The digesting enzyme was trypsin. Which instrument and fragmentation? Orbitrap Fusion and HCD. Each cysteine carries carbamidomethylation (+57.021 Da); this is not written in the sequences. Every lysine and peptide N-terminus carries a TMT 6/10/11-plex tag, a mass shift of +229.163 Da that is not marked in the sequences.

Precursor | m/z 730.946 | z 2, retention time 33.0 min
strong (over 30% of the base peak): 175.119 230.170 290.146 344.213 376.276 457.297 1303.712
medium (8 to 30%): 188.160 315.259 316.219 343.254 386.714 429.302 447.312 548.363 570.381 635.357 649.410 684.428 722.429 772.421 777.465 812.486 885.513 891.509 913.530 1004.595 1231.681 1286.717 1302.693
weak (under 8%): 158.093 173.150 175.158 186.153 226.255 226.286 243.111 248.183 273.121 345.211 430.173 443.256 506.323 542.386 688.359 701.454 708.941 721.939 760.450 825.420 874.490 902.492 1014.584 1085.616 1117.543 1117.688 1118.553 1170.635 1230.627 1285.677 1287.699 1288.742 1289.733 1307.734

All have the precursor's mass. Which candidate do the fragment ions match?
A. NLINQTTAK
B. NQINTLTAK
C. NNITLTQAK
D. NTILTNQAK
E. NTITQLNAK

A. The number of matched b and y ions is 16 for A, 8 for B, 6 for C, 7 for D and 6 for E.

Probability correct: 99%
Annotated peaks: 230.170 [cleaved tag] | 243.111 [internal-NQ] | 316.219 [a1] | 344.213 [b1] | 376.276 [y1] | 429.302 [a2] | 447.312 [y2] | 457.297 [b2] | 542.386 [a3] | 548.363 [y3] | 570.381 [b3] | 649.410 [y4] | 684.428 [b4] | 721.939 [parent-H2O(2+)] | 722.429 [parent-NH3(2+)] | 777.465 [y5] | 812.486 [b5] | 874.490 [y6-NH3] | 891.509 [y6] | 913.530 [b6] | 1004.595 [y7] | 1014.584 [b7] | 1085.616 [b8] | 1117.688 [y8]